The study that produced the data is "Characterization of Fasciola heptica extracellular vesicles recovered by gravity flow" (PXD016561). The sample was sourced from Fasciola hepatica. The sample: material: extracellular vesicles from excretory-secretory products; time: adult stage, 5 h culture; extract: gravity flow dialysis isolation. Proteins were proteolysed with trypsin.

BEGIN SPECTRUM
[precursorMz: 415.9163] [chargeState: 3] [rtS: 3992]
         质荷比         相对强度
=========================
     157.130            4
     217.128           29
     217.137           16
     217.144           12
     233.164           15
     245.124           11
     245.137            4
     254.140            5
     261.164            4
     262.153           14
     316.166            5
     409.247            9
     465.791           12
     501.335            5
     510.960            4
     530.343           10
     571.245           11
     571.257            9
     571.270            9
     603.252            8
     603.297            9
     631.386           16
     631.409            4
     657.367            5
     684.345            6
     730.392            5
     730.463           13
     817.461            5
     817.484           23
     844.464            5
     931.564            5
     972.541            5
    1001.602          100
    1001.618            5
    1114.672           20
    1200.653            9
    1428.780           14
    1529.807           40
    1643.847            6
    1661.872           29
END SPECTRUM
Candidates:
* MIALSVTNIKR: 99%
PTMs: none
Chemical formula: C54H100N16O15S
Cleavages seen: 6 of 10
Organism: Fasciola hepatica
Matched peaks: y4 at 530.343 | y5 at 631.386 | y6 at 730.463 | y7 at 817.484 | y7++ at 409.247 | y8++ at 465.791 | y9 at 1001.602 | b3 at 316.166 | a2 at 217.137